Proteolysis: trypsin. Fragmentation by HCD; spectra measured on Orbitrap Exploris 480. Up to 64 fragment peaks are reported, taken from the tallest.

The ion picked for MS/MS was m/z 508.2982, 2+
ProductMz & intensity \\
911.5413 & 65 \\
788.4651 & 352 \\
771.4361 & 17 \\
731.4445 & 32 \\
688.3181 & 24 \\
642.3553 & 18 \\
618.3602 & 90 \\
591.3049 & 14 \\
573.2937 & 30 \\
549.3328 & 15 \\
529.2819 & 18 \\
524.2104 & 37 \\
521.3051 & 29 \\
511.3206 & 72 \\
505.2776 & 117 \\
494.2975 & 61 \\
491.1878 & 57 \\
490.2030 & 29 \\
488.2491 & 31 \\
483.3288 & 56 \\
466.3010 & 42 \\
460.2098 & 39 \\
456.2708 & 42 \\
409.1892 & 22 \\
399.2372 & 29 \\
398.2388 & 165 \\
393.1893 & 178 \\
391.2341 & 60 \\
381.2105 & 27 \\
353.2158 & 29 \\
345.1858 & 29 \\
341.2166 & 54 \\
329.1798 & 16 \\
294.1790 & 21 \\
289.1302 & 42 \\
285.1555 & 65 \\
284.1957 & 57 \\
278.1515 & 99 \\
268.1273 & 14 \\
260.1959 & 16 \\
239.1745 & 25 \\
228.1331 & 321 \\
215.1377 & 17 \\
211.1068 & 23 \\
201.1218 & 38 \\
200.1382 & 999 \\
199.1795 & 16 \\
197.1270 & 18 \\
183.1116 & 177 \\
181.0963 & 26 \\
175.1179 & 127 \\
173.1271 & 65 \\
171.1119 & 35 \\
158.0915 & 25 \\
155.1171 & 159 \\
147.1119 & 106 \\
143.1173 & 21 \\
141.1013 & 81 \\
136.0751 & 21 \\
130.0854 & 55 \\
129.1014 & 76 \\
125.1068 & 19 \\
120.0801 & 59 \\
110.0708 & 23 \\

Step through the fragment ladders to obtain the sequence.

Neutral mass 1014.582 Da (precursor m/z 508.2982, 2+).

y ions: C-terminus first, starting mass water plus a proton (19.018):
y1 147.1119: +128.0941 = K
y2 278.1515: +131.0396 = M
y3 391.2341: +113.0826 = L/I
y4 505.2776: +114.0435 = N
y5 618.3602: +113.0826 = L/I
y6 731.4445: +113.0843 = L/I
y7 788.4651: +57.0206 = G
Gap from the last y ion to MH+: 227.12 = a gap that may be A + R, or L/I + N, or Q + V (this step gives no order)

b ions, from the N-terminus, starting at a proton (1.007):
b2 228.1331: +227.1258 = a gap that may be A + R, or L/I + N, or Q + V (this step gives no order)
b3 285.1555: +57.0224 = G
b4 398.2388: +113.0833 = L/I
b5 511.3206: +113.0818 = L/I

Together the steps give <227.1258>GLLNLMK, with each open stretch written as its mass. L stands for leucine or isoleucine, which have the same mass.

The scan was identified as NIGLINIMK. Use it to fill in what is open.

Gap 227.1258 -> NI (227.127)
Whole peptide: calculated 1014.590 Da, measured 1014.582.

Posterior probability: 0.99
Labelled peaks: [(200.1382, "a2"), (788.4651, "y7"), (228.1331, "b2"), (398.2388, "b4"), (505.2776, "y4"), (147.1119, "y1"), (278.1515, "y2"), (618.3602, "y5"), (129.1014, "y1-H2O"), (511.3206, "b5"), (285.1555, "b3"), (494.2975, "b5-NH3"), (391.2341, "y3"), (284.1957, "internal IGL"), (483.3288, "a5"), (130.0854, "y1-NH3"), (341.2166, "internal LIN"), (171.1119, "internal IG"), (731.4445, "y6"), (488.2491, "y4-NH3"), (381.2105, "b4-NH3"), (211.1068, "b2-NH3"), (143.1173, "internal IG-CO"), (771.4361, "y7-NH3"), (268.1273, "b3-NH3")]